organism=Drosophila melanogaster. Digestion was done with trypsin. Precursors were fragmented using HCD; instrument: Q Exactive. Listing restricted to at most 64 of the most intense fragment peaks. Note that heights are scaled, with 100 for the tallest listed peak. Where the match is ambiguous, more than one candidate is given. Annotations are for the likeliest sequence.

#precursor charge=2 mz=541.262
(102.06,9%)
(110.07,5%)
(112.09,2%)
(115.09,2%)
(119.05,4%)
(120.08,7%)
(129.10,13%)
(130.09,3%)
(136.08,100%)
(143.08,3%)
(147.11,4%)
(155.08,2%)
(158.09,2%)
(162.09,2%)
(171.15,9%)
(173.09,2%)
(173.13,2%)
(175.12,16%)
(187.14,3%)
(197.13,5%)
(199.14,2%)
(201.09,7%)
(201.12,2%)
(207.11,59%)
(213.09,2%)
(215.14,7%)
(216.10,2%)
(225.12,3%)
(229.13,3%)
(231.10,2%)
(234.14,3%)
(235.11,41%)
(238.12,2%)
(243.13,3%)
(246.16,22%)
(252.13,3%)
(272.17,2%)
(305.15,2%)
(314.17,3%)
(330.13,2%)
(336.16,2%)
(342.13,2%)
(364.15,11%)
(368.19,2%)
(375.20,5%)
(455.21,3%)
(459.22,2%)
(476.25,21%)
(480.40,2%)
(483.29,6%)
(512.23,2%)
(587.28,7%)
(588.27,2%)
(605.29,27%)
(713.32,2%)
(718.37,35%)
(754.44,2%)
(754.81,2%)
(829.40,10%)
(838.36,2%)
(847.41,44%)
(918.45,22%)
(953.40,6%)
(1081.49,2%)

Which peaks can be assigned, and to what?
175.12 y1, 246.16 y2, 375.20 y3, 476.25 y4, 605.29 y5, 718.37 y6, 847.41 y7, 918.45 y8, 235.11 b2, 364.15 b3, 158.09 y1-NH3, 229.13 y2-NH3, 587.28 y5-H2O, 829.40 y7-H2O, 459.22 b4-H2O, 207.11 a2, 336.16 a3, 173.09 internal AE-CO, 201.09 internal AE, 213.09 internal ET-H2O, 215.14 internal EL-CO, 225.12 internal EL-H2O, 231.10 internal ET, 243.13 internal EL, 314.17 internal AEL, 102.06 Imm-E, 112.09 Imm-R-NH3, 136.08 Imm-Y

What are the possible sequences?
1. YAELETEAR | confident, 99%

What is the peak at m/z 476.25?
Assignment for m/z 476.25: y4, i.e. the last 4 residues (TEAR), charge 1+.